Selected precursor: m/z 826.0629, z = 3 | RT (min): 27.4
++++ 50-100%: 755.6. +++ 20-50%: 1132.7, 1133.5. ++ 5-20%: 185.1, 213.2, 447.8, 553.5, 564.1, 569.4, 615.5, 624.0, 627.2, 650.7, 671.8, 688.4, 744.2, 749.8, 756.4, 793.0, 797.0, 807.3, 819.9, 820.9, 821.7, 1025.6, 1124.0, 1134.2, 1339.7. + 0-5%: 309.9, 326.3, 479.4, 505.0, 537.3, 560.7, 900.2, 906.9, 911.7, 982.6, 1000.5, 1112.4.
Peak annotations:
mz,ion
309.9,y5^2
447.8,y7^2
569.4,y9^2
627.2,y10^2
1132.7,y19^2
755.6,y19^3
213.2,b2
1339.7,b12
1025.6,y17-H2O^2
185.1,a2
749.8,y19-NH3^3 or y19-H2O^3
1124.0,y19-NH3^2 or y19-H2O^2
First choice: LVPVERNSEAEDQDFEKNNSR 90%
Modifications: none | Formula: C102H162N32O40 | Calculated monoisotopic mass: 2475.1626 Da | Mass error: +1.7 ppm | Explained intensity: 58% | Backbone bonds with an ion: 5 of 20 | Taxon: Mus musculus | Precursor neutral mass: 2475.167 Da | Order not shown by the fragments: L1-V2, P3-E11, Q13-D14, F15-E16, K17-R21

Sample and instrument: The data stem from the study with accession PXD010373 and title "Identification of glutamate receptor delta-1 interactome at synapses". Derived from Mus musculus. Cleaved with trypsin. Instrument: Orbitrap Fusion Lumos (fragmentation by HCD). Fragment m/z values are accurate only to about 0.5.